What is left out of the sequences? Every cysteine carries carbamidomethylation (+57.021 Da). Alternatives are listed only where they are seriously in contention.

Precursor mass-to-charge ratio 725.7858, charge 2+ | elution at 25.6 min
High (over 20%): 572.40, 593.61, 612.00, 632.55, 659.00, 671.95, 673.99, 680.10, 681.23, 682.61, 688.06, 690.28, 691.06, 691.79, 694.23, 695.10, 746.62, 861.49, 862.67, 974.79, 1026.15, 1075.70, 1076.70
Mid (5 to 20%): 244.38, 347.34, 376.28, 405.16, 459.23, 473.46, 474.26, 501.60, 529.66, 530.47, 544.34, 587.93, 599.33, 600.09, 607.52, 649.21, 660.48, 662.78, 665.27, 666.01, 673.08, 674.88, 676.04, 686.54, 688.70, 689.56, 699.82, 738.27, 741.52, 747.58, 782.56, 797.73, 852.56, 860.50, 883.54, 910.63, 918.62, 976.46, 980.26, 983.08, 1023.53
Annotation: y4+ (599.33); y5+ +M(+15.99) (746.62); y6+ +D (861.49); y7+ +L (974.79); y8+ +T (1075.70); y10++ +CQ (682.61); b3+ +SCQ (376.28); b7+ (852.56); y9-H2O++ (593.61); b5-H2O+ (572.40); y5+ isotope (747.58); y6+ isotope (862.67); y8+ isotope (1076.70)
Sequence: SCQTLDM(+15.99)ECYK
How sure: 0.99
Other possibilities: none
Chemical formula: C57H91N15O23S3; Calculated mass: 1449.5574 Da; Precursor error: -0.3 ppm; Bond coverage: 6 of 10; Measured neutral mass: 1449.557 Da; Order not shown by the fragments: C2-Q3, E8-K11

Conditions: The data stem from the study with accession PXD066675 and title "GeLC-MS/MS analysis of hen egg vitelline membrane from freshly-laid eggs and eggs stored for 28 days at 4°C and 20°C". Sampled organism(s): Gallus gallus. The study asks how the proteome of the hen egg vitelline membrane changes during 28 days of egg storage at 4 °C and at 20 °C. Membranes from freshly laid eggs and from stored eggs were pooled (six pools of four eggs per condition) and analysed by label-free GeLC-MS/MS in technical triplicate. Recorded for this sample: strain: Lohmann Tradition laying hens; material: egg vitelline membrane; time: 28 days storage; treatment: storage at 20 °C. Protease for the digest: trypsin. Spectra from LTQ Orbitrap Velos. Fragments were measured at unit resolution, so match them within 0.5 m/z.